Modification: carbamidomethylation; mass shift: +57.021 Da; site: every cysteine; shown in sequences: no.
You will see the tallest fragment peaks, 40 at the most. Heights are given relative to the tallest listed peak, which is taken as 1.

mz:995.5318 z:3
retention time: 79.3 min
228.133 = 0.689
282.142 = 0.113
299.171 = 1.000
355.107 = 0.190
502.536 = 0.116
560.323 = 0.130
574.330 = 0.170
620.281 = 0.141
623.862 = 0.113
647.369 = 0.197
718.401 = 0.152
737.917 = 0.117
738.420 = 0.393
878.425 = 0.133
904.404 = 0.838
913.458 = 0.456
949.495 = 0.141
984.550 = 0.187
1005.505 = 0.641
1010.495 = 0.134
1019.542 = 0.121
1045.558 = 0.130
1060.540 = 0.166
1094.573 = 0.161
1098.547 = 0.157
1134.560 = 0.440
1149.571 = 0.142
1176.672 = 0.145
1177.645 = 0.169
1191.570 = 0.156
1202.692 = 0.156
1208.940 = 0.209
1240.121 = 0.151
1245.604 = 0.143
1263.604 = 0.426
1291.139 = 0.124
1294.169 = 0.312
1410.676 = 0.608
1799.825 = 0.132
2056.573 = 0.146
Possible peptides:
1) NLAVSQVVHKAVLDVFEEGTEASAATAVK with an M+1 precursor (0.90)
PTMs: none | Theoretical neutral mass: 2982.5662 Da | Source protein: Alpha-1-antichymotrypsin (SERPINA3, P01011) | Protein positions: 351-379 | Organism: Homo sapiens | Precursor neutral mass: 2983.574 Da (M+1 peak)
Fragment matches: 228.133 is b2, 282.142 is b3-NH3, 299.171 is b3, 574.330 is b11++, 623.862 is b12++, 647.369 is y7, 718.401 is y8, 737.917 is b14++, 738.420 is b14++ M+1, 1005.505 is y11, 1060.540 is b20-NH3++, 1134.560 is y12, 1245.604 is y13-H2O, 1263.604 is y13, 1410.676 is y14

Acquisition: Species sampled: Homo sapiens. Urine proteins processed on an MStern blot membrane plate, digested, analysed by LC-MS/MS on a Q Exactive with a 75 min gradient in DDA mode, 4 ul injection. Sample details: material: urine; method: MStern blot, Q Exactive, 75 min gradient, DDA. The proteins had been digested by trypsin. Peptides were fragmented with HCD.